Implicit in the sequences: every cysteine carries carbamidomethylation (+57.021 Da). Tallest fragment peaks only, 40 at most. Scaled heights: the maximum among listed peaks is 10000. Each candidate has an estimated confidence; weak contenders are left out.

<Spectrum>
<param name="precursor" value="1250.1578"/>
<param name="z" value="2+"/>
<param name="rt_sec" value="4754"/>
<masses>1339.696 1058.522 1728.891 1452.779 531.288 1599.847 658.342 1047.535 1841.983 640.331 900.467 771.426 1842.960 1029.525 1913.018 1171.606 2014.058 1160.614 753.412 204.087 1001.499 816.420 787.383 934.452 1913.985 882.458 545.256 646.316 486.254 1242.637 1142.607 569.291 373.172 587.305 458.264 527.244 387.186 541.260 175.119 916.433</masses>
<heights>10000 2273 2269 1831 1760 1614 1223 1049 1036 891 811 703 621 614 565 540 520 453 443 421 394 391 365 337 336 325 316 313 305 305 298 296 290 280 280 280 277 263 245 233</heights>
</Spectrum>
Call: LGSEVTAIEFLPAIGGQGIDGEVAR [high]
Mods: none | Molecular formula: C110H179N29O37 | Intensity explained: 91% | Organism: Psylliodes chrysocephalus | Measured neutral mass: 2498.301 Da
Ion assignments: y1 at 175.119; internal GSEV at 373.172; b4 at 387.186; a5 at 458.264; b5 at 486.254; y5 at 531.288; b6-H2O at 569.291; b6 at 587.305; b7-H2O at 640.331; y6 at 646.316; b7 at 658.342; b8-H2O at 753.412; b8 at 771.426; y8 at 816.420; b9-H2O at 882.458; b9 at 900.467; y10 at 1001.499; b10-H2O at 1029.525; b10 at 1047.535; y11 at 1058.522; b11-H2O at 1142.607; b11 at 1160.614; y12 at 1171.606; y13 at 1242.637; y14 at 1339.696; y15 at 1452.779; y16 at 1599.847; y17 at 1728.891; y18 at 1841.983; y19 at 1913.018; y20 at 2014.058

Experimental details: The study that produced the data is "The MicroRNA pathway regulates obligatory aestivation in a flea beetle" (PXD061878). The sample under study is from Psylliodes chrysocephalus. Conditions of this sample: material: whole body, adult females (pool of 4). The digest was prepared with trypsin. Acquired on Q Exactive with HCD.